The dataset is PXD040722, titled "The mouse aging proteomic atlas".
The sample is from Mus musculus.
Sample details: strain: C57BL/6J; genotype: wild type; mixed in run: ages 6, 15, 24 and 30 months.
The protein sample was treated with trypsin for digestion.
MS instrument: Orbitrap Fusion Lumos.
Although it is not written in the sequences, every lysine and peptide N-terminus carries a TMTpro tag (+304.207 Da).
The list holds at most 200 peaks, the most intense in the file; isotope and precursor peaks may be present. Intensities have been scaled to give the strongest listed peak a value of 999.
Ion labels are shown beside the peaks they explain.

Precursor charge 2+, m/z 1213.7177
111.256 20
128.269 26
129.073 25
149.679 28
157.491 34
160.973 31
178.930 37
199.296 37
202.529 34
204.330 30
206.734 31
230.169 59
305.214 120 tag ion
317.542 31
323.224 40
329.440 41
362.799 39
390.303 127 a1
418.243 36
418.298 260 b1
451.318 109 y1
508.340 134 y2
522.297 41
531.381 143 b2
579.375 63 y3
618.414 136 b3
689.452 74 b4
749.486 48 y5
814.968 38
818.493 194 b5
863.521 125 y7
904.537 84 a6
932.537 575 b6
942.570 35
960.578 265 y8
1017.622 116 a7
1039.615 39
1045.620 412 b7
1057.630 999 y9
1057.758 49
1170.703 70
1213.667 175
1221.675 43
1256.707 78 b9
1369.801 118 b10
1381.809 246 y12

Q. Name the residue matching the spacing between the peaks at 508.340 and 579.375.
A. The gap amounts to 71.035; the matching residue is alanine (A) at residue mass 71.037.

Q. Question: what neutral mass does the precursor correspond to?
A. 2425.421 Da, the result of (m/z minus 1.00728) times 2.

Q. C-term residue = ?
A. K, lysine.

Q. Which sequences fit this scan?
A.
1) ILSAENIPNLPPGGGLAGK - near certain

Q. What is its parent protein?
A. Protein phosphatase 1B (Ppm1b, P36993), residues 341 to 359.

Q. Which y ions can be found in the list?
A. y1, y2, y3, y5, y7, y8, y9 and y12.

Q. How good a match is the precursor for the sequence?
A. Error in ppm: +0.8 (calculated m/z 1213.7168).